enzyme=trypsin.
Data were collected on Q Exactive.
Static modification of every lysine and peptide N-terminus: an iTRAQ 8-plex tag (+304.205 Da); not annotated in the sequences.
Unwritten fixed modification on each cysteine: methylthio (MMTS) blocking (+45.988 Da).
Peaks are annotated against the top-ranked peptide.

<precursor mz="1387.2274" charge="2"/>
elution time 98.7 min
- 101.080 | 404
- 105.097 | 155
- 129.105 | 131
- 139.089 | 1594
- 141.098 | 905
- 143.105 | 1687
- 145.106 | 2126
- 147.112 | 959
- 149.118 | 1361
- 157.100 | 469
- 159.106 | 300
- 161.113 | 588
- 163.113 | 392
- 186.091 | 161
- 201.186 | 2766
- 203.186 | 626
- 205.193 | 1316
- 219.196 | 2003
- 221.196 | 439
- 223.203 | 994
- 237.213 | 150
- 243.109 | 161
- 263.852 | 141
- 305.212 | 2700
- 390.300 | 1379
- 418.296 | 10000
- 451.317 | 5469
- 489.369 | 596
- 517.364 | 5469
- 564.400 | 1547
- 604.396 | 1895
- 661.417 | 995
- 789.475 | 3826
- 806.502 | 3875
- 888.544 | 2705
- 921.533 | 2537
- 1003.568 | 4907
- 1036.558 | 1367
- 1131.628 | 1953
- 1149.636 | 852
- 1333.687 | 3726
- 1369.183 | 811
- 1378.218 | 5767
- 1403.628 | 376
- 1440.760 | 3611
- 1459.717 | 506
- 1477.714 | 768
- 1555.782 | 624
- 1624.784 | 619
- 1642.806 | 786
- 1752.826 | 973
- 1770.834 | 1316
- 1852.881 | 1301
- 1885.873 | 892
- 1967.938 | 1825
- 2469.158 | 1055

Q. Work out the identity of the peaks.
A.
y1 +K	451.32
y2 +L	564.40
y4 +NQ	806.50
y5 +D	921.53
y6 +D	1036.56
y7 +L	1149.64
y10 +GSF	1440.76
y11 +D	1555.78
y12 +S	1642.81
b1 +I	418.30
b2 +V	517.36
b3 +S	604.40
b4 +G	661.42
b5 +Q	789.48
b6 +V	888.54
b7 +D	1003.57
b8 +Q	1131.63
b10 +SD	1333.69
b16	1967.94
b12-H2O	1459.72
a1	390.30
a2	489.37
p-H2O 2+	1378.22
internal NQ	243.11
cleaved tag	305.21

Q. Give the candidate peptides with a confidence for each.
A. IVSGQVDQSDGSFLDDNQLK (confidence 0.99)

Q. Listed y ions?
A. y1, y2, y4, y5, y6, y7, y10, y11 and y12.

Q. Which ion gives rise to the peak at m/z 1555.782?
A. The ion y11 gives the peak at m/z 1555.782; it corresponds to the last 11 residues (DGSFLDDNQLK), charge 1+.

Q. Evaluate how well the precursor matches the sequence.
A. From the calculated m/z, 1387.2268, an error of +0.4 ppm follows.

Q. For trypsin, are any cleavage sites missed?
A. Zero missed sites.